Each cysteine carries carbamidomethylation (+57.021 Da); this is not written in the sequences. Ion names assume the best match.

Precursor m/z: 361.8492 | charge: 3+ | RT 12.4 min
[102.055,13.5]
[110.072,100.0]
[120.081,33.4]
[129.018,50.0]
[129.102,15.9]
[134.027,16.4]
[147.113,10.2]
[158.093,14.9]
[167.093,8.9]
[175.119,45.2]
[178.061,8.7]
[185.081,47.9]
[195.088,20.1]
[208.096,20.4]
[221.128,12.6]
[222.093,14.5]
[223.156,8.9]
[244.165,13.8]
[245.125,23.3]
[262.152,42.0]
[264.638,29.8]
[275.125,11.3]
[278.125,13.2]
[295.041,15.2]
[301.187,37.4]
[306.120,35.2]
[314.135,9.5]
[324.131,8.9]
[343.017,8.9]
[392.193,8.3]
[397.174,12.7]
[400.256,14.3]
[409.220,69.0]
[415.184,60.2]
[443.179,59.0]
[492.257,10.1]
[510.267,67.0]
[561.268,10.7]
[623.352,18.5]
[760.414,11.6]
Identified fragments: [(102.06, "a(1)"), (110.07, "immonium H"), (120.08, "immonium F"), (158.09, "y(1)-NH3"), (167.09, "int(GH-CO)"), (175.12, "y(1)"), (195.09, "int(GH)"), (222.09, "b(4)-H2O²⁺"), (245.13, "y(2)-NH3"), (262.15, "y(2)"), (275.13, "int(HH)"), (306.12, "b(3)-H2O"), (324.13, "b(3)"), (392.19, "y(3)-NH3"), (409.22, "y(3)"), (443.18, "b(4)-H2O"), (492.26, "y(4)-H2O"), (510.27, "y(4)"), (623.35, "y(5)"), (760.41, "y(6)")]
Ranking:
#1 EGHHITFSR | confident
Explained intensity: 60%
Backbone bonds with an ion: 6 of 8
From protein: Beta-defensin 112 (DEFB112, Q30KQ8)
Protein positions: 42-50
Taxon: Homo sapiens

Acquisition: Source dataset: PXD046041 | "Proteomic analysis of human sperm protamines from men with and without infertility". The sample was prepared from Homo sapiens. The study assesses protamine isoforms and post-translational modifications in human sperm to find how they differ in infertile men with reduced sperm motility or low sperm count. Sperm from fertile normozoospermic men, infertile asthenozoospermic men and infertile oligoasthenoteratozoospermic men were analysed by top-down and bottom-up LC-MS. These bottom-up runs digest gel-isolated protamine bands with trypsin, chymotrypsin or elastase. The sample: material: sperm; extract: acid-extracted protamines, gel bands of protamine 1 and 2. The digest was prepared with trypsin. Instrument = Orbitrap Fusion Lumos.